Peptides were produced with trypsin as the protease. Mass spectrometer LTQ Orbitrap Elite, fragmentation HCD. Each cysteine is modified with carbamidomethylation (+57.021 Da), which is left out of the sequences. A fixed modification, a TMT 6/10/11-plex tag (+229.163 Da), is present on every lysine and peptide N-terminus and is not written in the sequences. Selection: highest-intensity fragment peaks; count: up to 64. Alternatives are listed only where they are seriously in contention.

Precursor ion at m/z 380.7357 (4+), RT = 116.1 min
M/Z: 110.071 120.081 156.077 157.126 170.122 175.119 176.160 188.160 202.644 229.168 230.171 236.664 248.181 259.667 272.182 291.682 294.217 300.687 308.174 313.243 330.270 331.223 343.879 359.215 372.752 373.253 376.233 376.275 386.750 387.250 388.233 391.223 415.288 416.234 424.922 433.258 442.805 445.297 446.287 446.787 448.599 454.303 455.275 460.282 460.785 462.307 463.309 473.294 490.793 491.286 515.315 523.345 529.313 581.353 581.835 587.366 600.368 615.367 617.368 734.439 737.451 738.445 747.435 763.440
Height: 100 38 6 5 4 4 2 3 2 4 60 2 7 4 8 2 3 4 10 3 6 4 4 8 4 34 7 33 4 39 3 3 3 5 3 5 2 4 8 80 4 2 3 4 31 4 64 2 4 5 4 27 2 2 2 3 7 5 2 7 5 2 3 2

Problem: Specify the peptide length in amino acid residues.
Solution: 7 residues long.

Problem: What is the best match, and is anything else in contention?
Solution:
1. EGKFHSK (confidence 0.99)

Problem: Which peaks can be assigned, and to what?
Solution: 376.275 = y1; 463.309 = y2; 600.368 = y3; 300.687 = y3^2; 747.435 = y4; 359.215 = b1; 416.234 = b2; 387.250 = b3^2; 460.785 = b4^2; 529.313 = b5^2; 445.297 = y2-H2O; 446.287 = y2-NH3; 291.682 = y3-H2O^2; 331.223 = a1; 376.233 = p-H2O^4; 415.288 = int(GK); 110.071 = H immonium; 120.081 = F immonium; 230.171 = tag ion

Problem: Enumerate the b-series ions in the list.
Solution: b1, b2, b3, b4 and b5.

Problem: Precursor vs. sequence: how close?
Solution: Error +0.7 ppm vs. calculated m/z 380.7355.